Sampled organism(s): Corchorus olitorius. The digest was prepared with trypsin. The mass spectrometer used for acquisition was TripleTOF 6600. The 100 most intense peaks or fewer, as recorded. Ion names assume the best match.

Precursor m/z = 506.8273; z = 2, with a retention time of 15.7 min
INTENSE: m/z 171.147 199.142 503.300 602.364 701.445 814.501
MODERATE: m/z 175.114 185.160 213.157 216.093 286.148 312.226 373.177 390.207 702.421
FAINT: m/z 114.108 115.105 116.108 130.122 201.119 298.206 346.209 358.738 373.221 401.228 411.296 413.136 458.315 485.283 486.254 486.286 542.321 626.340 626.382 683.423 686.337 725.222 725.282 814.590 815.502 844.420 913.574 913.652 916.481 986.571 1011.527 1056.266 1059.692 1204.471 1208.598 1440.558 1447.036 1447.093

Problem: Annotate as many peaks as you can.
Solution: y1 +R (175.114), y3 +SQ (390.207), y4 +L (503.300), y5 +V (602.364), y6 +V (701.445), y7 +I (814.501), y8 +V (913.574), b2 +VV (199.142), b3 +I (312.226), b4 +V (411.296), y2-17 (286.148), y3-17 (373.177), y4-18 (485.283), y4-17 (486.254), y6-18 (683.423), a2 (171.147), int(VI-28) (185.160), int(LS) (201.119), int(VI) (213.157), int(SQ) (216.093), y7 isotope (815.502)

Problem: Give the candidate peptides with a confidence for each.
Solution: VVIVVLSQR (confidence 99%)

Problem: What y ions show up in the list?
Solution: y1, y3, y4, y5, y6, y7 and y8.

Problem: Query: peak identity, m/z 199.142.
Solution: You are looking at b2 at m/z 199.142, which corresponds to the first 2 residues (VV), charge 1+.